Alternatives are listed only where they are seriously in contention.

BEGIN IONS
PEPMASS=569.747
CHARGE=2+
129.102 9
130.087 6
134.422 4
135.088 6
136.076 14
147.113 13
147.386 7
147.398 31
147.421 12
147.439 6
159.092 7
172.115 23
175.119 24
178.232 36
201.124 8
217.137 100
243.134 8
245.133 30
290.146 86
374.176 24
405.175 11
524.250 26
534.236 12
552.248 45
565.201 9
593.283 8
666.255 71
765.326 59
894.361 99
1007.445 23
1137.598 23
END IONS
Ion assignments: 175.119 -> y1 +R, 290.146 -> y2 +D, 405.175 -> y3 +N(deam), 565.201 -> y4 +C(cam), 666.255 -> y5 +T, 765.326 -> y6 +V, 894.361 -> y7 +E, 1007.445 -> y8 +L, 245.133 -> b2 +ML, 374.176 -> b3 +E, 217.137 -> a2, 201.124 -> VT internal, 243.134 -> LE internal
Candidate: MLEVTC(cam)N(deam)DR
Est. probability: 0.99
Close rivals: -
Mods: carbamidomethylation on C6 and deamidation on N7; Calculated mass: 1137.4794 Da; From protein: Ubiquitin-like protein 5 (LOC118262442, A0A2H1VA72); Location: 1-9; Precursor neutral mass: 1137.479 Da; Order not shown by the fragments: none

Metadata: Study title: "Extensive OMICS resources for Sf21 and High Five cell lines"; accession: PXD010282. Organisms in this study: Spodoptera frugiperda and Trichoplusia ni. Sample details: strain: High Five; material: cells; extract: tryptic peptides, high pH reversed-phase prefractionated; method: MaxQuant Andromeda peak list, HCD FTMS. Enzyme: trypsin. Where isotope peaks gave a fragment's charge, it was converted to its singly charged m/z.